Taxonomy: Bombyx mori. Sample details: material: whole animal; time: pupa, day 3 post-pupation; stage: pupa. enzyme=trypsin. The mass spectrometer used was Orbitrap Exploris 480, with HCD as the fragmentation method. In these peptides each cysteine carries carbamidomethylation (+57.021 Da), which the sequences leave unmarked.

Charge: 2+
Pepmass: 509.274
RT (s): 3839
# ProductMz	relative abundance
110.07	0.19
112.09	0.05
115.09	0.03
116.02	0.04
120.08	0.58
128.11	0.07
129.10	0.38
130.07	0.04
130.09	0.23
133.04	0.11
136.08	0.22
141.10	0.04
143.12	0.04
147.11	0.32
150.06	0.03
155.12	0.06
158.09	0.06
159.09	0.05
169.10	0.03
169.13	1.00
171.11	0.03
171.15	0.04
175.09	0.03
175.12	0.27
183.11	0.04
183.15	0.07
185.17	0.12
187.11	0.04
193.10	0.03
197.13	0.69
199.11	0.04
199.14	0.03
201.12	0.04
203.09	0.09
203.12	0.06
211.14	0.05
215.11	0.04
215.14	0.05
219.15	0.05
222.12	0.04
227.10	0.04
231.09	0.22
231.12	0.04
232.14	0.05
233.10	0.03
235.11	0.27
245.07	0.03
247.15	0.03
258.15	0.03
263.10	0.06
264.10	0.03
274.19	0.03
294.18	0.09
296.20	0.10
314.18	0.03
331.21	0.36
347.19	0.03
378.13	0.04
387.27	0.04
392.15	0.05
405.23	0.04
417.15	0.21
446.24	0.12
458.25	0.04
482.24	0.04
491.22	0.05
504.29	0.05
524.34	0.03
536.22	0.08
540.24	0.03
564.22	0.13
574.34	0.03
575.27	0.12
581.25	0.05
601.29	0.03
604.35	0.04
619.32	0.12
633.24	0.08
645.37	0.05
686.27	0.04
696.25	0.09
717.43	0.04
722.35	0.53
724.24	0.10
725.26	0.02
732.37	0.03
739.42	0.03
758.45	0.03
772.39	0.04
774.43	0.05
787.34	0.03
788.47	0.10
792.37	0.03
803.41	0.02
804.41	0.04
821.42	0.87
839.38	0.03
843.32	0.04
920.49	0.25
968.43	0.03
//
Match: PVVFEDVGR
How sure: firm
Mods: none
Molecular formula: C46H72N12O14
Protein: Mitochondrial-processing peptidase subunit alpha (A0A8R1WLH5)
Location: 451-459
Measured neutral mass: 1016.533 Da
Stretches of unproven order: F4-E5
Interpreted peaks: 112.09 -> Imm-R-17, 120.08 -> Imm-F, 158.09 -> y1-17, 169.13 -> a2, 171.15 -> int(VV-28), 175.12 -> y1, 197.13 -> b2, 199.14 -> int(VV), 215.11 -> y2-17, 219.15 -> int(VF-28), 232.14 -> y2, 247.15 -> int(VF), 296.20 -> b3, 314.18 -> y3-17, 331.21 -> y3, 392.15 -> int(FED), 446.24 -> y4, 722.35 -> y6, 803.41 -> y7-18, 821.42 -> y7, 920.49 -> y8